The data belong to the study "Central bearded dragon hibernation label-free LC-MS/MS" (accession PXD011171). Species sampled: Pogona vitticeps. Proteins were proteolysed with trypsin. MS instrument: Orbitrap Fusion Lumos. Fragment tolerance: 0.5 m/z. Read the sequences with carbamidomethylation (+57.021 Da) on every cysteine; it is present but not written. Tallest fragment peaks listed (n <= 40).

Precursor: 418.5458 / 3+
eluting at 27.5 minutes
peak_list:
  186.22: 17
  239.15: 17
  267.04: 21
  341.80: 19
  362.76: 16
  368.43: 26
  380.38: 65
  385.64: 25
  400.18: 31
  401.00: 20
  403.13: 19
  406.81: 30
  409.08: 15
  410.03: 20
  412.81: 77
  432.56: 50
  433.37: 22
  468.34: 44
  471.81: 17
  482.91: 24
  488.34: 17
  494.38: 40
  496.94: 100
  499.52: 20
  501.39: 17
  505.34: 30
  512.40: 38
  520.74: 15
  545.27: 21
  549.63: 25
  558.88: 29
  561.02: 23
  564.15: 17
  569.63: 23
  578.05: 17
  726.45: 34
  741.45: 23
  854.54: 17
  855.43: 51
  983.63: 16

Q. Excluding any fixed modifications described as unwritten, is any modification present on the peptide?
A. No reportable modification.

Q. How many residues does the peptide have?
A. 11 residues in total.

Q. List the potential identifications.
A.
- HEAERLQAGKD, probability 99%

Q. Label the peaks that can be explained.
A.
494.38: y9++
558.88: y10++
267.04: b2
432.56: b7++
468.34: b8++
496.94: b9++
561.02: b10++
239.15: a2
412.81: parent-H2O+++

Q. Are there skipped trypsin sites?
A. It contains 2, located after R5 and K10.

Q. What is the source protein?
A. Protein PET100 homolog, mitochondrial (PET100, A0A6J0TWM3), residues 116 to 126.

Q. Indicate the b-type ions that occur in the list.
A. b2, b7, b8, b9 and b10.